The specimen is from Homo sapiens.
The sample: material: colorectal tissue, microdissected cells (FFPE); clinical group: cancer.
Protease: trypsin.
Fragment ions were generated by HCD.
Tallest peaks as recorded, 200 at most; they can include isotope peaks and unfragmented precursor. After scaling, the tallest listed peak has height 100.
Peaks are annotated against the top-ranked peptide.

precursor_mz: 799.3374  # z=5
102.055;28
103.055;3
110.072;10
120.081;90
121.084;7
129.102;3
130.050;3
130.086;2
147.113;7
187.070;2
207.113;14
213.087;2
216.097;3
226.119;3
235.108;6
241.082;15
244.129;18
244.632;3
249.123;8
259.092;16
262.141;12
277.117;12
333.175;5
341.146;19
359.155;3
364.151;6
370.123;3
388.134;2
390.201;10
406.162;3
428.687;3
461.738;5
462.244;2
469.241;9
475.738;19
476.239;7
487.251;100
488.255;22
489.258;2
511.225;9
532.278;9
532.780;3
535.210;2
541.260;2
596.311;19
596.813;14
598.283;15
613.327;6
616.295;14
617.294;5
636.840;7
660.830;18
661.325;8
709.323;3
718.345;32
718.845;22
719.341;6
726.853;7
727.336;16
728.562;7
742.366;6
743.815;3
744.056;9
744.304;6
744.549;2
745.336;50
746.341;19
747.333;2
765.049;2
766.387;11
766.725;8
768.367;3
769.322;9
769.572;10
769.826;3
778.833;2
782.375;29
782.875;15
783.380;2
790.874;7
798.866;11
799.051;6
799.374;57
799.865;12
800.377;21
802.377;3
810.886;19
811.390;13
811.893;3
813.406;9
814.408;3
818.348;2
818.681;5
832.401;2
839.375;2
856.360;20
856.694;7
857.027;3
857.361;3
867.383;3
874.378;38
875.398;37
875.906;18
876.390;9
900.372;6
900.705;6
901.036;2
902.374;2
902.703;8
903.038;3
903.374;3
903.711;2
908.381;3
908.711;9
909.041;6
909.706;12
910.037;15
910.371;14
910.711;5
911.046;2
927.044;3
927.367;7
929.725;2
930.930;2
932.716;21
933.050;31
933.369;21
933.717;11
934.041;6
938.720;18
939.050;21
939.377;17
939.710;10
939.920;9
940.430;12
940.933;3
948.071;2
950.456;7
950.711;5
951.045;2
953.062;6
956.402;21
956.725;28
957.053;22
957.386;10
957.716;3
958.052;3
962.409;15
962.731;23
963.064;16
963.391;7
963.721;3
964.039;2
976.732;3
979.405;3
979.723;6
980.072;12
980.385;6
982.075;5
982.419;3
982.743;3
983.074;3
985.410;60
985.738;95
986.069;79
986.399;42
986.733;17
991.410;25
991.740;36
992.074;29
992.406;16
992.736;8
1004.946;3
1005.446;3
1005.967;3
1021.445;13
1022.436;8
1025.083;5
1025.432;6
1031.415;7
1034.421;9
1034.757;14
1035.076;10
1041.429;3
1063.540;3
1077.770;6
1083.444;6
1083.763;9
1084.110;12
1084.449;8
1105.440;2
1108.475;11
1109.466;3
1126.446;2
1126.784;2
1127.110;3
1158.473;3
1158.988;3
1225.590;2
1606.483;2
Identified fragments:
y1 +K: 147.11
y2 +D: 262.14
y3 +A: 333.18
y4 +G: 390.20
y5 +P: 487.25
y5++: 244.13
y6 +E: 616.30
y7 +E: 745.34
y8 +E: 874.38
y9 +F: 1021.45
y9++: 511.23
y10 +S: 1108.48
b5: 613.33
b6 +E: 742.37
b7 +A: 813.41
b8 +H: 950.46
b8++: 475.74
b9 +L: 1063.54
b9++: 532.28
b10++ +Q: 596.31
b11++ +E: 660.83
b12++ +D: 718.35
b13++ +Q: 782.38
b14++ +G: 810.89
b15++ +E: 875.40
b16++ +E: 939.92
b21+++: 856.36
b22+++ +C[Carbamidomethyl]: 909.71
b23+++ +S: 938.72
b24+++ +A: 962.41
b25+++ +S: 991.41
b27+++ +FE: 1083.44
b28+++ +E: 1126.45
y1-H2O: 129.10
y1-NH3: 130.09
y5-H2O: 469.24
y6-H2O: 598.28
y7-H2O: 727.34
y8-H2O++: 428.69
b14-NH3++: 802.38
b16-H2O++: 930.93
internal GE: 187.07
internal SF-CO: 207.11
internal PGA: 226.12
internal SF: 235.11
internal EE-H2O: 241.08
internal FE-CO: 249.12
internal EE: 259.09
internal FE: 277.12
internal PGAD: 341.15
internal SFE: 364.15
internal EEE-H2O: 370.12
internal EEE: 388.13
internal FEE: 406.16
imm E: 102.06
imm H: 110.07
imm F: 120.08
imm F 13C: 121.08
y5++ 13C: 244.63
b8++ 13C: 476.24
y5 13C: 488.26
y5 13C2: 489.26
b9++ 13C: 532.78
b10++ 13C: 596.81
y6 13C: 617.29
b12++ 13C: 718.85
b12++ 13C2: 719.34
y7 13C: 746.34
b13++ 13C: 782.88
b13++ 13C2: 783.38
b14++ 13C: 811.39
b14++ 13C2: 811.89
b7 13C: 814.41
b21+++ 13C: 856.69
b21+++ 13C2: 857.03
b21+++ 13C3: 857.36
b15++ 13C: 875.91
b22+++ 13C: 910.04
b22+++ 13C2: 910.37
b22+++ 13C3: 910.71
b23+++ 13C: 939.05
b23+++ 13C2: 939.38
b23+++ 13C3: 939.71
b16++ 13C: 940.43
b16++ 13C2: 940.93
b25+++ 13C: 991.74
b25+++ 13C2: 992.07
b25+++ 13C3: 992.41
b28+++ 13C: 1126.78
b28+++ 13C2: 1127.11
First choice: LLRDDEAHLQEDQGEEEC[Carbamidomethyl]FHDC[Carbamidomethyl]SASFEEEPGADK
How sure: very high
PTMs: carbamidomethylation on C18 and carbamidomethylation on C22; Monoisotopic mass: 3991.6385 Da; Mass error: +3.0 ppm; Intensity explained: 55%; Bond coverage: 25 of 33; Species: Homo sapiens; Order not fixed by the main ion series: L1-D5, E17-D21